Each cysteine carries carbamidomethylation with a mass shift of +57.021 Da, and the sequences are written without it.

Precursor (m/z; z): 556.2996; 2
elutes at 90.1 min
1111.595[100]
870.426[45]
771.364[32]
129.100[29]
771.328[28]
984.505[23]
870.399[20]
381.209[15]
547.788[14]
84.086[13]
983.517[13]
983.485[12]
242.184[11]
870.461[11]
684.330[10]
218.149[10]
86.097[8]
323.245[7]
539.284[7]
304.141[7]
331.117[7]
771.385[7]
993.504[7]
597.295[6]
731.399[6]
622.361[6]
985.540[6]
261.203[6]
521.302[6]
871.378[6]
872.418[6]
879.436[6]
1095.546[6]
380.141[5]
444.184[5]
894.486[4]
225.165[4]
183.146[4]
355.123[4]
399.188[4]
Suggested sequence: KLVSSSEYAK [99%]
Modifications: none
Chemical formula: C49H82N12O17
Backbone bonds with an ion: 7 of 9
From protein: RNA polymerase sigma factor RpoD (rpoD, P55993)
Residues: 107-116
Taxon: Helicobacter pylori
Identified fragments:
1111.595[100] n/a
870.426[45] y8
771.364[32] y7
129.100[29] n/a
771.328[28] n/a
984.505[23] n/a
870.399[20] n/a
381.209[15] y3
547.788[14] p-NH3^2
84.086[13] n/a
983.517[13] y9
983.485[12] n/a
242.184[11] b2
870.461[11] n/a
684.330[10] y6
218.149[10] y2
86.097[8] L/I immonium
323.245[7] b3-H2O
539.284[7] n/a
304.141[7] n/a
331.117[7] n/a
771.385[7] n/a
993.504[7] n/a
597.295[6] y5
731.399[6] b7
622.361[6] n/a
985.540[6] n/a
261.203[6] n/a
521.302[6] n/a
871.378[6] n/a
872.418[6] n/a
879.436[6] n/a
1095.546[6] n/a
380.141[5] n/a
444.184[5] n/a
894.486[4] n/a
225.165[4] b2-NH3
183.146[4] n/a
355.123[4] n/a
399.188[4] n/a

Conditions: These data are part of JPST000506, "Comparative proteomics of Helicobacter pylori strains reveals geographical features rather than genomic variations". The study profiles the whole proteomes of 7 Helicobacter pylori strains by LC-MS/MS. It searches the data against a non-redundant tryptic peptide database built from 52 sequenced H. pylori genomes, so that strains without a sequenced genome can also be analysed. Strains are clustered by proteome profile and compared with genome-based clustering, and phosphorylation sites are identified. Sample details: organism: Helicobacter pylori. Proteins were digested with trypsin.